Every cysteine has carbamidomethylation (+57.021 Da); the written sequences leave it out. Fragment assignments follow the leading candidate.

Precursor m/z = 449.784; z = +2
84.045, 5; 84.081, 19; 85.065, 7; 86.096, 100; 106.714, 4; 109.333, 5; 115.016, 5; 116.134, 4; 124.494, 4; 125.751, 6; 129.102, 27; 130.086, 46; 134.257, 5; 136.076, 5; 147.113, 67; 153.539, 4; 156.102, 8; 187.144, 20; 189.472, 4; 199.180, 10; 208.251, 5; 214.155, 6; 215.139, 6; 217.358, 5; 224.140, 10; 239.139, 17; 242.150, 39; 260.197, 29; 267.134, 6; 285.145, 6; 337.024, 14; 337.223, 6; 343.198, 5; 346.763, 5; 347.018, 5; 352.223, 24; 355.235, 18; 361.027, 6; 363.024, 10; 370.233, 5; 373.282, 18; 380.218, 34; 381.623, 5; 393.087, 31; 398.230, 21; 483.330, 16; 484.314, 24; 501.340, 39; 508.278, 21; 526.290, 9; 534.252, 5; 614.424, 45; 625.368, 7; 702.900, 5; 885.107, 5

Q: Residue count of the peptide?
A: Length: 7 residues.

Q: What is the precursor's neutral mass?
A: Computed: 897.553 Da. Method: (m/z − 1.00728) × 2.

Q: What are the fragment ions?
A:
86.096  immonium L/I
147.113  y1
130.086  y1-NH3
614.424  y5
501.340  y4
242.150  int. IQ
380.218  b3-H2O
260.197  y2
129.102  y1-H2O
484.314  y4-NH3
508.278  b4-H2O
398.230  b3
84.081  immonium K-NH3
373.282  y3
355.235  int. IIQ
483.330  y4-H2O
526.290  b4
285.145  b2
214.155  int. IQ-CO
267.134  b2-H2O
370.233  a3
84.045  immonium E-H2O

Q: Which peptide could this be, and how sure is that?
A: [Acetyl]-EIIQIIK - secure

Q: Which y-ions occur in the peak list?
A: y1, y2, y3, y4 and y5.

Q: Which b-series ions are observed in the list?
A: b2, b3 and b4.